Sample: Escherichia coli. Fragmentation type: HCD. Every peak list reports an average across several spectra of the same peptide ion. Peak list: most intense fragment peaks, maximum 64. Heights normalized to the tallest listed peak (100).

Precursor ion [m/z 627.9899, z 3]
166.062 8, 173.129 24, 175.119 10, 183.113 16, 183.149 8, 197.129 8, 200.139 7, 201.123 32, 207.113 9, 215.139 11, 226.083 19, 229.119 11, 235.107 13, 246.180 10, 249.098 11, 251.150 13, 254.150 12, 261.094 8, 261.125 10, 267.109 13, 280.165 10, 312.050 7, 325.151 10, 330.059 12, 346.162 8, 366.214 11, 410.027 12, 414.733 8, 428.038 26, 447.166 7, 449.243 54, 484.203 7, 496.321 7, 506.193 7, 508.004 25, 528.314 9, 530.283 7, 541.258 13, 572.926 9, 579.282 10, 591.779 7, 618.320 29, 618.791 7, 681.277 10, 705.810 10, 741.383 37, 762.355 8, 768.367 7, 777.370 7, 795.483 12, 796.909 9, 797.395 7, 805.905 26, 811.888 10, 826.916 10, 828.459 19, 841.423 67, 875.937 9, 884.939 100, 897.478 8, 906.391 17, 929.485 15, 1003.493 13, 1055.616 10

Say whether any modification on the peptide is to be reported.
No.

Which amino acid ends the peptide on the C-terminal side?
K, that is, lysine.

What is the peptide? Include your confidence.
1. ISAEGEDEQKAVEHLVK | 99%

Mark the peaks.
246.180 [y2]; 496.321 [y4]; 741.383 [y13^2+]; 805.905 [y14^2+]; 841.423 [y15^2+]; 884.939 [y16^2+]; 201.123 [b2]; 762.355 [b14^2+]; 797.395 [y14-NH3^2+]; 875.937 [y16-H2O^2+]; 183.113 [b2-H2O]; 254.150 [b3-H2O]; 173.129 [a2]

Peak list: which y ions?
y2, y4, y13, y14, y15 and y16.

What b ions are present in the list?
b2 and b14.

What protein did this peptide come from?
Phosphocarrier protein HPr (ptsH, P0AA04), residues 63 to 79.